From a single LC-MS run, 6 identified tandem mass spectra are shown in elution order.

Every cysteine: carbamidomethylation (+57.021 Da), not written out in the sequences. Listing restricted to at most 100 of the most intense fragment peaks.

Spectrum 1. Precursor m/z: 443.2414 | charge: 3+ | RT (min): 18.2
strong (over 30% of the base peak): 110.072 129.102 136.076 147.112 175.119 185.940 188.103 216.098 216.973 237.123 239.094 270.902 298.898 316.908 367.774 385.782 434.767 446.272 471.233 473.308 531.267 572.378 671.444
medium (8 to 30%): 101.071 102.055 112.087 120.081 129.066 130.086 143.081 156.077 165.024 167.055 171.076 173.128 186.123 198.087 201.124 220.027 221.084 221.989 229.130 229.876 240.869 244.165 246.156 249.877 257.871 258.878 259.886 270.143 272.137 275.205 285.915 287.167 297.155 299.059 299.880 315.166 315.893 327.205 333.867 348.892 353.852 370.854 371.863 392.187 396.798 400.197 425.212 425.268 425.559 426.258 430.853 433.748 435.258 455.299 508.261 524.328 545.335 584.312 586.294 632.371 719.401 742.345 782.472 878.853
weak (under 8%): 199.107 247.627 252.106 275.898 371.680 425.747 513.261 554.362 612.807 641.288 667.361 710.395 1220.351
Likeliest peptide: KQNHTSSVSIAR (0.90)
Chemical formula: C54H94N20O19
Backbone bonds with an ion: 7 of 11
Organism: Mus musculus
Fragment ions: 101.07: immonium Q, 110.07: immonium H, 112.09: immonium R-NH3, 120.08: b2-H2O^2+, 175.12: y1, 229.13: y2-NH3, 246.16: y2, 392.19: b7^2+, 446.27: y4, 508.26: b4, 545.34: y5, 632.37: y6, 719.40: y7
Another precursor seems to contribute: NTVVPTKK (2+, m/z 443.77): 147.11: y1, 216.10: b2, 275.21: y2, 315.17: b3, 473.31: y4, 572.38: y5, 671.44: y6

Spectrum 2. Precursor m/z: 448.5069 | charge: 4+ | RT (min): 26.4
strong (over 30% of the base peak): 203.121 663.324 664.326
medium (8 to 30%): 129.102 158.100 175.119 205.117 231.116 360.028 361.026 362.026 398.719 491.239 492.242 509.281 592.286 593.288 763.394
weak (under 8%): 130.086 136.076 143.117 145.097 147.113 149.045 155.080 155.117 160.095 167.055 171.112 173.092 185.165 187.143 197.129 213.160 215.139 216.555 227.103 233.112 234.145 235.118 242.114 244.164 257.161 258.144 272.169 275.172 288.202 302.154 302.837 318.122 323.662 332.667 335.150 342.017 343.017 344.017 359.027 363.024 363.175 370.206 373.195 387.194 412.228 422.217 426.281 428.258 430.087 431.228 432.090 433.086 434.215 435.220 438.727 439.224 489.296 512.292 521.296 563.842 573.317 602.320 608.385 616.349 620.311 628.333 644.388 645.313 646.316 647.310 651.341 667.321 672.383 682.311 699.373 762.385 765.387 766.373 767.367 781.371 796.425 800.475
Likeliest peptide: RGLVM(+15.99)VKPGSIQPHQK (0.90)
Chemical formula: C78H135N25O21S
Backbone bonds with an ion: 9 of 15
Organism: Mus musculus
Fragment ions: 129.10: y1-H2O, 130.09: y1-NH3, 147.11: y1, 257.16: y2-H2O, 258.14: y2-NH3, 275.17: y2, 412.23: y3, 426.28: b4, 439.22: y8-NH3^2+, 509.28: y4, 512.29: b10-H2O^2+, 521.30: b10^2+, 573.32: b5, 608.39: b6-CH4SO, 620.31: y5-NH3, 644.39: a6, 672.38: b6, 800.48: b7

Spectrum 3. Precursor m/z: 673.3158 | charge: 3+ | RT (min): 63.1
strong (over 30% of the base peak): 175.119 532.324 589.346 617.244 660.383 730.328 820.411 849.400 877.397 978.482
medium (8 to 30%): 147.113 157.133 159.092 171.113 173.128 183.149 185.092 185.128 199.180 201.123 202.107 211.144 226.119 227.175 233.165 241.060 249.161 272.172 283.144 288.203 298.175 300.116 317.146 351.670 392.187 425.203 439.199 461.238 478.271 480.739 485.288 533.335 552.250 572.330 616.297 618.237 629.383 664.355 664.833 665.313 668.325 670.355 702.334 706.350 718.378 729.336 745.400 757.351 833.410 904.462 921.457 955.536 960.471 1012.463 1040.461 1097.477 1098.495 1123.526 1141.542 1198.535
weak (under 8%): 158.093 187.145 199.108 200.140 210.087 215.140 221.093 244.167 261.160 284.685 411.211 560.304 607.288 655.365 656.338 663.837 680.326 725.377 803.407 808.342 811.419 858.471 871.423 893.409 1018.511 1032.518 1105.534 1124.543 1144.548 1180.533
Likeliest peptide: CNRGELFYGTCAGPFLR (0.99)
Chemical formula: C88H132N26O25S2
Backbone bonds with an ion: 11 of 16
Fragment ions: 158.09: y1-NH3, 175.12: y1, 221.09: int YG, 226.12: int AGP, 233.17: int LF-CO, 261.16: int LF, 288.20: y2, 439.20: b7^2+, 461.24: y8^2+, 480.74: y9-H2O^2+, 532.32: y4, 589.35: y5, 617.24: b5, 660.38: y6, 702.33: a6, 730.33: b6, 820.41: y7, 849.40: a7, 877.40: b7, 921.46: y8, 960.47: y9-H2O, 978.48: y9, 1012.46: a8, 1040.46: b8, 1097.48: b9, 1123.53: y10-H2O, 1141.54: y10, 1198.54: b10

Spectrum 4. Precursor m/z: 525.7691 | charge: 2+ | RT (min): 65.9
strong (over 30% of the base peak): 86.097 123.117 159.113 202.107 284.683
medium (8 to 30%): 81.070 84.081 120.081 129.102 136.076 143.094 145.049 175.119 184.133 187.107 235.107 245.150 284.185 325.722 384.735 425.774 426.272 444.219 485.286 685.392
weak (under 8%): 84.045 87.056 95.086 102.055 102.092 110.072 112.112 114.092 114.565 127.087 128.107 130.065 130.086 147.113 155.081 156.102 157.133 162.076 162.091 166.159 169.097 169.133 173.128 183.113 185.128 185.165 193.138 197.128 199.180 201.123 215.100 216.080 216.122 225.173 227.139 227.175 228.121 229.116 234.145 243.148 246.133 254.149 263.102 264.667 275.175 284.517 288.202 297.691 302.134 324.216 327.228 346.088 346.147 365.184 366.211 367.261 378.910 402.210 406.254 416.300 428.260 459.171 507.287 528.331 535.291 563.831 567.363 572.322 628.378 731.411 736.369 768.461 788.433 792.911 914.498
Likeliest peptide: DFGPVGIMSK (0.90)
Chemical formula: C47H75N11O14S
Backbone bonds with an ion: 6 of 9
Organism: Mus musculus
Fragment ions: 84.08: immonium K-NH3, 86.10: immonium L/I, 120.08: immonium F, 129.10: y1-H2O, 130.09: y1-NH3, 147.11: y1, 234.15: y2, 235.11: a2, 263.10: b2, 365.18: y3, 366.21: y7^2+, 535.29: y5, 731.41: y7, 788.43: y8

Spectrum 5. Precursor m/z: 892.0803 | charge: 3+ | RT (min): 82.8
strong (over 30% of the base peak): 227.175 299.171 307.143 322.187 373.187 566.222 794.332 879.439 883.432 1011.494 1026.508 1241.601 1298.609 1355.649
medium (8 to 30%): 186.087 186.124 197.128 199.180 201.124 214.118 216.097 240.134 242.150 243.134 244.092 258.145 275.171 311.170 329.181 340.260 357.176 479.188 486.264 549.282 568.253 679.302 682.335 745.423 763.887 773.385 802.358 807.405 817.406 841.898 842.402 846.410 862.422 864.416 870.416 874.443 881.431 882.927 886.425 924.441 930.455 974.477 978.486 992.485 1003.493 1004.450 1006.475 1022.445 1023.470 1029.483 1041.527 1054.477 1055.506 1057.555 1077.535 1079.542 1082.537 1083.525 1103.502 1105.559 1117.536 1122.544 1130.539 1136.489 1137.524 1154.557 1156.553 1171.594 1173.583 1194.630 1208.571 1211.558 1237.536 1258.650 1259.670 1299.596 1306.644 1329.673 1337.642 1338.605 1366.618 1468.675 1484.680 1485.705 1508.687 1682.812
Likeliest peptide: GLASLFQM(+15.99)QLSSGTTNEVDISGDCK (0.99)
Chemical formula: C110H180N30O43S2
Backbone bonds with an ion: 12 of 24
Organism: Mus musculus
Fragment ions: 240.13: int ISG-H2O, 242.15: b3, 258.15: int ISG, 307.14: y2, 311.17: b4-H2O, 329.18: b4, 479.19: y4, 566.22: y5, 679.30: y6, 794.33: y7, 846.41: b8-H2O, 974.48: b9-H2O, 992.49: b9, 1022.45: y9, 1105.56: b10, 1136.49: y10, 1237.54: y11

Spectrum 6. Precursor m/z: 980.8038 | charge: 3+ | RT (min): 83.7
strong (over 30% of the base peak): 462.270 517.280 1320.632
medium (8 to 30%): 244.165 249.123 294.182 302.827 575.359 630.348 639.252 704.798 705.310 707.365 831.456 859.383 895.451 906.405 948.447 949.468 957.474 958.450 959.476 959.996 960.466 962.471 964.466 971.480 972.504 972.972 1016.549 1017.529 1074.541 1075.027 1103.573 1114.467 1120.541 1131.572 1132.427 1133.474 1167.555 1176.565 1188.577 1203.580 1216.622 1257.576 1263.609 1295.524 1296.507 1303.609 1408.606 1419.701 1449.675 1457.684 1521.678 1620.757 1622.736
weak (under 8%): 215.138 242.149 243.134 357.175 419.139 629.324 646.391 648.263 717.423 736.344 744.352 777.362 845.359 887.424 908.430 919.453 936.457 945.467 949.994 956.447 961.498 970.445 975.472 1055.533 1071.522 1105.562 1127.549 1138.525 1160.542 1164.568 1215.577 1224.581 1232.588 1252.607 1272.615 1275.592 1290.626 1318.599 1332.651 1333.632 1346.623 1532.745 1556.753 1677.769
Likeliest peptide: RFDFM(+15.99)GTCTYLLVGSCGQNAALPAFK (0.99)
Chemical formula: C130H198N34O38S3
Backbone bonds with an ion: 13 of 25
Organism: Mus musculus
Fragment ions: 294.18: y2, 462.27: y4, 575.36: y5, 639.25: b10-H2O^2+, 646.39: y6, 648.26: b10^2+, 704.80: b11^2+, 717.42: y7, 831.46: y8, 1016.55: y10, 1105.56: y21-H2O^2+, 1176.57: y11, 1252.61: y23-H2O^2+, 1263.61: y12, 1295.52: b10, 1303.61: y13-NH3, 1320.63: y13, 1408.61: b11, 1419.70: y14, 1457.68: b12-CH4SO, 1521.68: b12, 1556.75: b13-CH4SO, 1620.76: b13, 1677.77: b14

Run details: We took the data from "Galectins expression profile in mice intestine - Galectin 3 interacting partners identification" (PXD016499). In terms of species, the sample is from Mus musculus. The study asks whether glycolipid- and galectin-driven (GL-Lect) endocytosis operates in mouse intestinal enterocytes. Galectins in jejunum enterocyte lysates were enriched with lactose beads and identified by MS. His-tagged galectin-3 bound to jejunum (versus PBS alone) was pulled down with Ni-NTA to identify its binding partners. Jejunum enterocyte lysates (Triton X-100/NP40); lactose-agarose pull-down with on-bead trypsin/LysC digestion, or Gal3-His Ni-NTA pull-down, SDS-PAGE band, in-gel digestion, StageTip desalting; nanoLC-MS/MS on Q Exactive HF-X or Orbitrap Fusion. Sample conditions: strain: C57BL/6; material: jejunum enterocytes. Protein digestion was performed with trypsin. How were the ions fragmented? By HCD.